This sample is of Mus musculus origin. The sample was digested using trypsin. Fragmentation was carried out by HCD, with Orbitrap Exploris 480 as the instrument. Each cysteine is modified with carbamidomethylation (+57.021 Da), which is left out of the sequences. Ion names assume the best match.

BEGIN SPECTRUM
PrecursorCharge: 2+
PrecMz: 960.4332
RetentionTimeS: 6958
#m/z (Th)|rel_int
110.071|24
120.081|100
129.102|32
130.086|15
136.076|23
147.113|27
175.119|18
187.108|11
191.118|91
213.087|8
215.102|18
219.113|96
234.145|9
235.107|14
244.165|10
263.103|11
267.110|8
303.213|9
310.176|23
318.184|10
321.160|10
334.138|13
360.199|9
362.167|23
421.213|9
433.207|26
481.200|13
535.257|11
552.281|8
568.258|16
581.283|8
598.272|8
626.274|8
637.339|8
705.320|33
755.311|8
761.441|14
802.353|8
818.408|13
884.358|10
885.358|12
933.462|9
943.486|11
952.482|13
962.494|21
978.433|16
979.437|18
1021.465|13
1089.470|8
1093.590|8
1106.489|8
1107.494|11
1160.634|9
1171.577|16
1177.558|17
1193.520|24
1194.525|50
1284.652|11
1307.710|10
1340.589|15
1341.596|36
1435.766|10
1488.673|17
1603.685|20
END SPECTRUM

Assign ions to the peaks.
110.071 = Imm-H, 120.081 = Imm-F, 129.102 = y_1-H2O, 130.086 = y_1-NH3, 136.076 = Imm-Y, 147.113 = y_1, 187.108 = int VD-CO, 191.118 = a_2, 215.102 = int VD, 219.113 = b_2, 235.107 = int FS, 263.103 = int DF, 267.110 = int HE, 310.176 = y_2, 318.184 = b_3, 421.213 = y_3-H2O, 433.207 = b_4, 481.200 = y_7-NH3++, 568.258 = y_4, 705.320 = y_5, 818.408 = y_6, 978.433 = y_7, 979.437 = y_7 isotope, 1089.470 = y_8-NH3, 1106.489 = y_8, 1107.494 = y_8 isotope, 1193.520 = y_9, 1340.589 = y_10

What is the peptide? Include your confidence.
1. AFVDFFSQCLHEEYK, 99%

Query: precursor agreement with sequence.
The error is -2.2 ppm relative to the theoretical m/z of 960.4353.